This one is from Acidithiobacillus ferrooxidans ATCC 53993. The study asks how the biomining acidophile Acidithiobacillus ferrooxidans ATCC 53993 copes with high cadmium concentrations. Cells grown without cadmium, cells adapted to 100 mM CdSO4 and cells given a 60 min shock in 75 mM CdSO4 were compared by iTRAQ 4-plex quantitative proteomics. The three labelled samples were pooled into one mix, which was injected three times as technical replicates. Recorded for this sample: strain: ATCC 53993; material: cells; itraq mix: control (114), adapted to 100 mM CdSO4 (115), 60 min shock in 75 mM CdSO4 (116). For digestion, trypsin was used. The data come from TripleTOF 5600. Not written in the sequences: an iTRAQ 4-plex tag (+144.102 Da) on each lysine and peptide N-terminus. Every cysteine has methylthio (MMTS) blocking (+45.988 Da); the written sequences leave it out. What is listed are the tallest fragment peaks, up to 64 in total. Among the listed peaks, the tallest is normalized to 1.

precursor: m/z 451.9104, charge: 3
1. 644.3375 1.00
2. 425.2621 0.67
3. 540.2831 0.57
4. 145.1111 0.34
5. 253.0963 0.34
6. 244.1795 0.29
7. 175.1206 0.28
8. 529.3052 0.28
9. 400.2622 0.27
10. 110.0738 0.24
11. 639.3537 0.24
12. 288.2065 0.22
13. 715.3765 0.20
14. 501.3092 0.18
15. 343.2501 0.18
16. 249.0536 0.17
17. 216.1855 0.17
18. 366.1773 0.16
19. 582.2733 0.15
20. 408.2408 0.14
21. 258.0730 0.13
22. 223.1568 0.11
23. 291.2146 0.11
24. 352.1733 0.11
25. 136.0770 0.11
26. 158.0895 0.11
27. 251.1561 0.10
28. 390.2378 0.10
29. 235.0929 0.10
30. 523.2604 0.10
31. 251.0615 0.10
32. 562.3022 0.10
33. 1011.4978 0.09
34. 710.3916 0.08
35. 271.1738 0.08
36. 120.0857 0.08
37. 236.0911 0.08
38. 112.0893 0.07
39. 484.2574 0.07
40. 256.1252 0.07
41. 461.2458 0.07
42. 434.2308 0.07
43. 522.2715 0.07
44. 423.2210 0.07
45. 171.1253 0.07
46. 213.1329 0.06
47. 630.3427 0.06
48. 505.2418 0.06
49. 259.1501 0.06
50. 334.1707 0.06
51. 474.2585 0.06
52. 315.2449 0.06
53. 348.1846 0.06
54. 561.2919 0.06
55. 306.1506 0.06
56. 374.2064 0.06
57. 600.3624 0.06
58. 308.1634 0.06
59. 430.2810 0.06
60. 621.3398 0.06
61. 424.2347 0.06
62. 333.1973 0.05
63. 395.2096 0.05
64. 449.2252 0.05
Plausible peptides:
1. VVGEDAVDHLR, 99%
Elemental formula: C55[13C]3H96N17[15N]O19 | Calculated monoisotopic mass: 1352.7170 Da | Precursor mass error: -5.6 ppm | Bonds covered: 10 of 10 | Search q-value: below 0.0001 | Source protein: Glycosyltransferase (DN052_15390, A0A2W1KKQ9) | Position in protein: 9-19 | Protein's organism: Acidithiobacillus ferrooxidans | Residues whose order the peaks leave open: none
Assigned peaks:
  110.0738 H immonium
  145.1111 cleaved tag
  158.0895 y(1)-NH3
  175.1206 y(1)
  213.1329 y(3)++
  216.1855 a(1)
  244.1795 b(1)
  271.1738 y(2)-NH3
  288.2065 y(2)
  343.2501 b(2)
  366.1773 int DHL
  400.2622 b(3)
  408.2408 y(3)-NH3
  425.2621 y(3)
  522.2715 y(4)-H2O
  523.2604 y(4)-NH3
  529.3052 b(4)
  540.2831 y(4)
  621.3398 y(5)-H2O
  639.3537 y(5)
  644.3375 b(5)
  710.3916 y(6)
  715.3765 b(6)
  1011.4978 y(9)